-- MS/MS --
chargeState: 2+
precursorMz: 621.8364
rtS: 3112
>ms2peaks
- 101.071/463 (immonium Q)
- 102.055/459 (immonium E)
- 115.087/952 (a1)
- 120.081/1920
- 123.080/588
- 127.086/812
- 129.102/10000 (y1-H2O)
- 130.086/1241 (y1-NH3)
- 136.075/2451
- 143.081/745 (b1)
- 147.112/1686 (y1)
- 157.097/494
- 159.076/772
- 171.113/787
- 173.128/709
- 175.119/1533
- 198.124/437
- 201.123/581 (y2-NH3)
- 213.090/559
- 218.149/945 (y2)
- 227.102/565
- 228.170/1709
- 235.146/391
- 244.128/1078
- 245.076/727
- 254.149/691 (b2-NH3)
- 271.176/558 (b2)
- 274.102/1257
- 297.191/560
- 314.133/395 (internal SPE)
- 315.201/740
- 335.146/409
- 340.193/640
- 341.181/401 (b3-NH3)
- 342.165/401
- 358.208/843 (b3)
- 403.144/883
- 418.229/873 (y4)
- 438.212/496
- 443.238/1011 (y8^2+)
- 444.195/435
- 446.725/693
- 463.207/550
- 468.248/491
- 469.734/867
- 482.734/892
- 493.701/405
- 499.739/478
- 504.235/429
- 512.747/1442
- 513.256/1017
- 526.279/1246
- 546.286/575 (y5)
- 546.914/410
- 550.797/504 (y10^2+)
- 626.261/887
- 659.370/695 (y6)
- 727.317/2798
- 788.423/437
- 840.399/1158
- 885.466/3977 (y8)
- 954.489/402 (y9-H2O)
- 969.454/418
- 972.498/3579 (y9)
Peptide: [Carbamyl]-VKSPELQAEAK
Conf.: high
Modified residues: carbamylation on the N-terminus
Calculated mass: 1241.6616 Da
Mass error: -2.7 ppm
Matched intensity: 47%
Cleavages seen: 8 of 10
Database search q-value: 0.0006
Protein match: Apolipoprotein A-II (APOA2, P02652)
Residues: 52-62
Precursor neutral mass: 1241.658 Da
Order not fixed by the main ion series: P4-E5, A8-E9

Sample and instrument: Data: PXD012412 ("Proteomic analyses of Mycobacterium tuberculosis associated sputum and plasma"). Species in the dataset: Mycobacterium tuberculosis and Homo sapiens. Conditions of this sample: material: blood plasma; extract: FASP tryptic digest. Enzyme: trypsin. How were the spectra acquired? On Q Exactive, using HCD.